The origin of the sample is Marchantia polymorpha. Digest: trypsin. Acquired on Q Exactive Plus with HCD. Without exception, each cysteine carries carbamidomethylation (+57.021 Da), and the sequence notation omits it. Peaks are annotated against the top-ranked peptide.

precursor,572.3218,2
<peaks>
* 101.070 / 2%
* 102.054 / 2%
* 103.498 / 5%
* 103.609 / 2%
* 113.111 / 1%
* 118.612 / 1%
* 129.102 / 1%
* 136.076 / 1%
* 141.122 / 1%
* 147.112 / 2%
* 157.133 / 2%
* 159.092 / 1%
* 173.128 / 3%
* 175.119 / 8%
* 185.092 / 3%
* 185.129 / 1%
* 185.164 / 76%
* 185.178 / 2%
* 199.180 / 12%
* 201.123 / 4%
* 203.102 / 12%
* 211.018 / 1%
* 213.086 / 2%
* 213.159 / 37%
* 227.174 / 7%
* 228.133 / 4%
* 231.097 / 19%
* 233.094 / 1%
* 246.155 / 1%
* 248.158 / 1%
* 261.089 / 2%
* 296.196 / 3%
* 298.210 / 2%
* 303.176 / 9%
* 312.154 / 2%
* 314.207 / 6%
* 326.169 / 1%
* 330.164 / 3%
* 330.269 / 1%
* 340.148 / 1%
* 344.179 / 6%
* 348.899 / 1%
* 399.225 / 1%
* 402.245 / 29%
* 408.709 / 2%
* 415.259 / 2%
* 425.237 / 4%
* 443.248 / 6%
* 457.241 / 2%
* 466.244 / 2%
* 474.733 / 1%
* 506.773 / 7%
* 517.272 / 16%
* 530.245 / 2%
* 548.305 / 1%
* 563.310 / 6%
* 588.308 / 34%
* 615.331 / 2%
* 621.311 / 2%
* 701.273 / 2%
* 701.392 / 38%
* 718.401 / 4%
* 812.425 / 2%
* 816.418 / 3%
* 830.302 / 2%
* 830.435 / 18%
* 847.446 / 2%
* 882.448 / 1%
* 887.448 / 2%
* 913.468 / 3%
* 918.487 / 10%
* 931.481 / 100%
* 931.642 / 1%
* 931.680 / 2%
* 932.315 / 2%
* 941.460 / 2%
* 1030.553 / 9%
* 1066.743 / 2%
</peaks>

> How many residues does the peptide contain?
The peptide has 11 residues.

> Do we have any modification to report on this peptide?
No, there is none to report.

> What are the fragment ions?
| m/z | ion |
|---|---|
| 175.119 | y1 |
| 246.155 | y2 |
| 303.176 | y3 |
| 402.245 | y4 |
| 517.272 | y5 |
| 588.308 | y6 |
| 701.392 | y7 |
| 830.435 | y8 |
| 931.481 | y9 |
| 466.244 | y9^2 |
| 1030.553 | y10 |
| 213.159 | b2 |
| 314.207 | b3 |
| 443.248 | b4 |
| 812.425 | y8-18 |
| 913.468 | y9-18 |
| 457.241 | y9-18^2 |
| 506.773 | y10-18^2 |
| 296.196 | b3-18 |
| 425.237 | b4-18 |
| 185.164 | a2 |
| 563.310 | prec-18^2 |
| 157.133 | int. LA-28 |
| 173.128 | int. VT-28 |
| 185.129 | int. LA |
| 201.123 | int. VT |
| 203.102 | int. TE-28 |
| 213.086 | int. TE-18 |
| 228.133 | int. VGA |
| 231.097 | int. TE |
| 312.154 | int. VTE-18 |
| 326.169 | int. TEL-18 |
| 330.164 | int. VTE |
| 344.179 | int. TEL |
| 399.225 | int. LADV |
| 102.054 | imm E |

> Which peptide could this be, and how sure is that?
IVTELADVGAR 0.99
Another precursor seems to contribute: LLAEGLSNVTK [z=2] - y1 147.112, b2 227.174, y2 248.158, b3 298.210, y5 548.305, y8 847.446, y9 918.487